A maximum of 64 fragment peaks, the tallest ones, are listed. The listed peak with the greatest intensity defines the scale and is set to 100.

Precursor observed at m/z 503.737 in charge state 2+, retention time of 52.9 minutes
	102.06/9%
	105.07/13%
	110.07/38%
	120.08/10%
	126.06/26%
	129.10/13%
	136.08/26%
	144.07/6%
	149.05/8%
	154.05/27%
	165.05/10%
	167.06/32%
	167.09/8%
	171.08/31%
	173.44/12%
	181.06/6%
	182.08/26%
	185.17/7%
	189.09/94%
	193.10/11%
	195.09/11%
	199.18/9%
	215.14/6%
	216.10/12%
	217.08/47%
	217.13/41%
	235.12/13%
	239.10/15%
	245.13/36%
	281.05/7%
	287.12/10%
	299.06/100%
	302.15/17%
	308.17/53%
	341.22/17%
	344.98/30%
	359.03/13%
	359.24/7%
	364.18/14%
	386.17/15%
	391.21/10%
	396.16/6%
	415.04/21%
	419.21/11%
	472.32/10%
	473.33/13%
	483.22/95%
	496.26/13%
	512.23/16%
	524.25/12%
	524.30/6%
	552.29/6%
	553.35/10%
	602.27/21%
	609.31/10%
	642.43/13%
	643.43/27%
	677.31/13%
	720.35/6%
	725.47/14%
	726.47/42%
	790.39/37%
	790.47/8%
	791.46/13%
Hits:
  SELGHPFGY 99%
Modified residues: none | Elemental formula: C47H63N11O14 | Theoretical neutral mass: 1005.4556 Da | Explained intensity: 39% | Backbone bonds with an ion: 6 of 8 | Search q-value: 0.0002 | Protein: Integrator complex subunit 6 (INTS6, Q9UL03) | Measured neutral mass: 1005.459 Da
Assignments: y1 = 182.08, y2 = 239.10, y3 = 386.17, y4 = 483.22, y6 = 677.31, y7 = 790.39, b2 = 217.08, b5 = 524.25, b6-H2O++ = 302.15, a2 = 189.09, a5 = 496.26, internal LGH = 308.17, immonium E = 102.06, immonium H = 110.07, immonium F = 120.08, immonium Y = 136.08

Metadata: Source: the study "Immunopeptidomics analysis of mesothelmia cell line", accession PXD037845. Sample source (organism): Homo sapiens. There was no protease digestion in this experiment. Data acquired on Orbitrap Fusion.